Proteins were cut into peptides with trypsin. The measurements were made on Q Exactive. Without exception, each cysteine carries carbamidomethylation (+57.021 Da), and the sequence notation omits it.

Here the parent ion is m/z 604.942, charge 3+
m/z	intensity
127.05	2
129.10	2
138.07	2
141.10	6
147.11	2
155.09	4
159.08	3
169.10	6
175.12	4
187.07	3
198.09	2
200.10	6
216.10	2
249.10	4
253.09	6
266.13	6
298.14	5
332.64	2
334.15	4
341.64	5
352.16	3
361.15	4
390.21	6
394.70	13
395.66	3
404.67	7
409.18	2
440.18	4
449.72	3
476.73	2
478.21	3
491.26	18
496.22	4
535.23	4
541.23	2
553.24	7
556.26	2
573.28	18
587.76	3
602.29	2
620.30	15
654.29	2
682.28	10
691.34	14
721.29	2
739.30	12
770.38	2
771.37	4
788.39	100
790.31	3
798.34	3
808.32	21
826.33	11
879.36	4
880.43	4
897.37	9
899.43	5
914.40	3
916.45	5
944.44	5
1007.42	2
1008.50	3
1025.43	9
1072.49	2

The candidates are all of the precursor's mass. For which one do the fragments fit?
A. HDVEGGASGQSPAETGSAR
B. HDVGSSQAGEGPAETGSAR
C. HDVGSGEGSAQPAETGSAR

C.

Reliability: near certain, 99%
Assigned peaks: 127.05 = b2++; 141.10 = PA-CO internal; 159.08 = SA internal; 169.10 = PA internal; 175.12 = y1; 187.07 = GE internal; 198.09 = GSA-H2O internal; 200.10 = AQ internal; 216.10 = GSA internal; 253.09 = b2; 298.14 = PAE internal; 332.64 = b7-H2O++; 334.15 = b3-H2O; 341.64 = b7++; 352.16 = b3; 361.15 = b8-H2O++; 390.21 = y4; 394.70 = y8++; 404.67 = b9-H2O++; 409.18 = b4; 440.18 = b10-H2O++; 449.72 = y9-H2O++; 478.21 = b5-H2O; 491.26 = y5; 496.22 = b5; 535.23 = b6-H2O; 553.24 = b6; 602.29 = y6-H2O; 620.30 = y6; 654.29 = a7; 682.28 = b7; 691.34 = y7; 721.29 = b8-H2O; 739.30 = b8; 770.38 = y8-H2O; 771.37 = y8-NH3; 788.39 = y8; 798.34 = a9; 808.32 = b9-H2O; 826.33 = b9; 879.36 = b10-H2O; 897.37 = b10; 899.43 = y9-NH3; 916.45 = y9; 1007.42 = b11-H2O; 1025.43 = b11